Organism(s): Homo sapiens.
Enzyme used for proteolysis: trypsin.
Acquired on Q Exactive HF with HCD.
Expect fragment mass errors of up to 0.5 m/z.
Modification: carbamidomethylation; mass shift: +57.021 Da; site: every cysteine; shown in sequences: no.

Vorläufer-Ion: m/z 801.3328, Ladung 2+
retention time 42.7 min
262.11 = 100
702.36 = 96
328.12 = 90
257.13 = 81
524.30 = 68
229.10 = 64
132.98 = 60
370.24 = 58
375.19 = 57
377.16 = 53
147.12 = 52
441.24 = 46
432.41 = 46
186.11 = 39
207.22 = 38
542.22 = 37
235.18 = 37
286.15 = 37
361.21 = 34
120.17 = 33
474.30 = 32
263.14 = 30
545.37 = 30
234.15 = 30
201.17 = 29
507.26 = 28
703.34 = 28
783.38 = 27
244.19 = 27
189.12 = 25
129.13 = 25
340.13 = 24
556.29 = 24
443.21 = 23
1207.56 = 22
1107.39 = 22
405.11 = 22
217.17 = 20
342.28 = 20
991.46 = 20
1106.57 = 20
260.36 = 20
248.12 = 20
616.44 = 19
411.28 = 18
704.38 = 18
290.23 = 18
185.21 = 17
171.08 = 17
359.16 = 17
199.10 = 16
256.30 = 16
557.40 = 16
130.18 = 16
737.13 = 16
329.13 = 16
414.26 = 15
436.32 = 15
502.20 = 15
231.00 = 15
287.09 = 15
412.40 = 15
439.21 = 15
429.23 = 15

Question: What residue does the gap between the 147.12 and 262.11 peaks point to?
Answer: For a gap of 114.99, the match is aspartate (D), with residue mass 115.03.

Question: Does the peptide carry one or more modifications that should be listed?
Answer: No, nothing to report.

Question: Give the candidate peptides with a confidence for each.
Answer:
#1 FSCTDCEPMVIDK (confidence 99%)

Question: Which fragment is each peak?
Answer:
- 262.11: y2
- 702.36: y6
- 375.19: y3
- 377.16: b3-H2O
- 147.12: y1
- 207.22: a2
- 235.18: b2
- 474.30: y4
- 703.34: y6 isotope
- 244.19: y2-H2O
- 129.13: y1-H2O
- 1207.56: y10
- 217.17: b2-H2O
- 991.46: y8
- 1106.57: y9

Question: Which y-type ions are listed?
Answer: y1, y2, y3, y4, y6, y8, y9 and y10.

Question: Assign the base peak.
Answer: m/z 262.11 corresponds to y2, i.e. the last 2 residues (DK), charge 1+.